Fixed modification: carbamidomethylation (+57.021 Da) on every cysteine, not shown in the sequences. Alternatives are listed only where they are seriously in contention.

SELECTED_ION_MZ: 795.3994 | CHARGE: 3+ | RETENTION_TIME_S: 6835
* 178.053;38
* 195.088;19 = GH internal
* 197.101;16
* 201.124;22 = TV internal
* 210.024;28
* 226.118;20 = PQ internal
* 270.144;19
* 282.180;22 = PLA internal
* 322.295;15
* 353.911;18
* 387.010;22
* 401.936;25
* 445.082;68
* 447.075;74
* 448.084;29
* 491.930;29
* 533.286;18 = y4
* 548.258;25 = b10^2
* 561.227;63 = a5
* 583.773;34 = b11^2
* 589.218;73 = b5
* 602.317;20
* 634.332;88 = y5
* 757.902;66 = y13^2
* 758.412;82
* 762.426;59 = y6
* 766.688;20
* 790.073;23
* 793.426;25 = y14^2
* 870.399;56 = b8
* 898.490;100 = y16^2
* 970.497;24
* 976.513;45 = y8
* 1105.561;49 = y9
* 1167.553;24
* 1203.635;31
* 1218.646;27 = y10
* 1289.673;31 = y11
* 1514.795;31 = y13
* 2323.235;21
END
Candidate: SCFGHPLAPQALEDVKTVVCR 99%
PTMs: only the fixed ones
Molecular formula: C103H166N30O31S2
Monoisotopic mass: 2383.1777 Da
Mass error: -0.5 ppm
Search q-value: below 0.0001
From protein: Mitochondrial Rho GTPase 2 (RHOT2, Q8IXI1)
Protein positions: 215-235
Observed mass: 2383.176 Da

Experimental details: Species in the dataset: Homo sapiens and Mus musculus. Digestion was done with trypsin. Acquisition instrument: Q Exactive.